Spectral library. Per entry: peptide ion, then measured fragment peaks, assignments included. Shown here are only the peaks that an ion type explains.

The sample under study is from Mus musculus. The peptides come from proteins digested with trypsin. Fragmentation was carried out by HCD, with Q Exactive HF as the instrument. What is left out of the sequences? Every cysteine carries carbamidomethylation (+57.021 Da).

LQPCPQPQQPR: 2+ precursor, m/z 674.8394
175.118 <234> y1+
214.154 <28> a2+
225.123 <165> b2-NH3+
242.149 <203> b2+
255.144 <99> y2-NH3+
272.170 <98> y2+
339.200 <48> b3+
425.726 <55> y7++
608.314 <39> y5-NH3+
625.342 <404> y5+
753.395 <28> y6+
850.450 <999> y7+
1010.472 <85> y8+
1107.535 <912> y9+
Conf.: 99%

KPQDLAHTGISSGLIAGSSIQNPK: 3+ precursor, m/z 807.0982
129.102 <428> y1-H2O+
147.112 <106> y1+
226.154 <102> b2+
244.164 <198> y2+
358.207 <188> y3+
474.746 <187> b9++
531.287 <119> b10++
637.824 <400> b13-H2O++
646.826 <115> b13++
653.357 <126> b6+
686.379 <135> y6+
703.370 <393> b14++
790.416 <106> b7+
830.430 <693> y8+
901.471 <999> y9+
1014.552 <484> y10+
Conf.: 99%